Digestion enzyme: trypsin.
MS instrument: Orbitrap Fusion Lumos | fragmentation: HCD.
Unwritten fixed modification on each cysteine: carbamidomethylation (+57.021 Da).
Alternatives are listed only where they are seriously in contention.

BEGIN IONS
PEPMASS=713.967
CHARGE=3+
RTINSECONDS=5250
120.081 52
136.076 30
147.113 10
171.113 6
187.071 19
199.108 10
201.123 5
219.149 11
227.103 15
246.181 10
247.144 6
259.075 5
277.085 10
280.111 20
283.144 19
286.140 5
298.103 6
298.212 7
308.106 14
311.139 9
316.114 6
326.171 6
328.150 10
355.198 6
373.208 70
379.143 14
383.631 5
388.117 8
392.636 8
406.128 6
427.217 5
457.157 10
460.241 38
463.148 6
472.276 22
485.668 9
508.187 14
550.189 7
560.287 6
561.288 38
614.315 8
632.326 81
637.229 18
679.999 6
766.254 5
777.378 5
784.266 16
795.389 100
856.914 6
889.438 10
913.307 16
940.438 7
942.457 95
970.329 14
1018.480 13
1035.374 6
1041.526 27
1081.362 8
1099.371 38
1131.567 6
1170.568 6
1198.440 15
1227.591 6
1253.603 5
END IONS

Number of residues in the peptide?
Its length is 18 residues.

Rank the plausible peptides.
{"CFAEEM(ox)EGEVFYATSPEK": 0.99}

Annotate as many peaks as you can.
120.081 = imm F | 136.076 = imm Y | 147.113 = y1 | 187.071 = EG internal | 199.108 = PE-CO internal | 219.149 = VF-CO internal | 227.103 = PE internal | 247.144 = VF internal | 259.075 = EM(ox)-H2O internal | 277.085 = EM(ox) internal | 280.111 = a2 | 283.144 = FY-CO internal | 286.140 = GEV internal | 298.103 = EGE-H2O internal | 308.106 = b2 | 311.139 = FY internal | 316.114 = EGE internal | 355.198 = y3-H2O | 373.208 = y3 | 379.143 = b3 | 388.117 = EEM(ox)-H2O internal | 406.128 = EEM(ox) internal | 460.241 = y4 | 463.148 = EM(ox)EG internal | 508.187 = b4 | 561.288 = y5 | 614.315 = y6-H2O | 632.326 = y6 | 637.229 = b5 | 766.254 = b6-H2O | 777.378 = y7-H2O | 784.266 = b6 | 795.389 = y7 | 913.307 = b7 | 942.457 = y8 | 970.329 = b8 | 1035.374 = b9-CH4SO | 1041.526 = y9 | 1081.362 = b9-H2O | 1099.371 = b9 | 1170.568 = y10 | 1198.440 = b10 | 1227.591 = y11

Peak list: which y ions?
y1, y3, y4, y5, y6, y7, y8, y9, y10 and y11.

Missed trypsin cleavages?
Missed sites: 0.

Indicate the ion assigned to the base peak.
That's y7 at m/z 795.389, in other words the last 7 residues (YATSPEK), charge 1+.